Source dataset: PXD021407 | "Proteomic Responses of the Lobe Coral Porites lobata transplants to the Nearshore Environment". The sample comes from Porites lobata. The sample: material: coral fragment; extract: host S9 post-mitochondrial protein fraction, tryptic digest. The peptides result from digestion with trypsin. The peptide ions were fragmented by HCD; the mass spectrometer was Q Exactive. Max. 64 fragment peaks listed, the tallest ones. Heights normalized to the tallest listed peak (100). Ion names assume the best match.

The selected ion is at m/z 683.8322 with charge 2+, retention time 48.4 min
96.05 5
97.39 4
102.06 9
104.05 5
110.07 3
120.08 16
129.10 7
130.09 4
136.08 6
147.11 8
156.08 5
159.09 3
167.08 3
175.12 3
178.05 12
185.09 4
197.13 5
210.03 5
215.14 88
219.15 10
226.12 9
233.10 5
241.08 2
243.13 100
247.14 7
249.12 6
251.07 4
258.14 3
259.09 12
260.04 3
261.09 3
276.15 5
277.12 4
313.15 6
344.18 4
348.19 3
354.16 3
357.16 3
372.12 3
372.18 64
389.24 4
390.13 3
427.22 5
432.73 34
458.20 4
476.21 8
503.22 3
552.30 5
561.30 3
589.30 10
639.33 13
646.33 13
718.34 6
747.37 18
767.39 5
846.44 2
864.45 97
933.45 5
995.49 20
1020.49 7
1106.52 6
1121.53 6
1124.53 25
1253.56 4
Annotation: 147.11 -> y1, 276.15 -> y2, 389.24 -> y3, 552.30 -> y4, 639.33 -> y5, 767.39 -> y6, 864.45 -> y7, 432.73 -> y7++, 995.49 -> y8, 1124.53 -> y9, 1253.56 -> y10, 243.13 -> b2, 372.18 -> b3, 503.22 -> b4, 129.10 -> y1-H2O, 130.09 -> y1-NH3, 258.14 -> y2-H2O, 846.44 -> y7-H2O, 1106.52 -> y9-H2O, 354.16 -> b3-H2O, 215.14 -> a2, 344.18 -> a3, 226.12 -> internal PQ, 233.10 -> internal EM-CO, 241.08 -> internal EE-H2O, 259.09 -> internal EE, 261.09 -> internal EM, 313.15 -> internal PQS, 357.16 -> internal MPQ, 372.12 -> internal EEM-H2O, 390.13 -> internal EEM, 476.21 -> internal PQSY, 589.30 -> internal PQSYI, 718.34 -> internal PQSYIE, 102.06 -> Imm-E, 104.05 -> Imm-M, 136.08 -> Imm-Y
Peptide candidates:
1) LEEMPQSYIEK (0.99)
Molecular formula: C60H95N13O21S
Monoisotopic mass: 1365.6486 Da
Probably mixed in: VFTSWTGGGAAASR (2+, m/z 684.34): 175.12 -> y1, 247.14 -> b2, 348.19 -> b3, 646.33 -> y8, 747.37 -> y9, 933.45 -> y10, 1020.49 -> y11, 1121.53 -> y12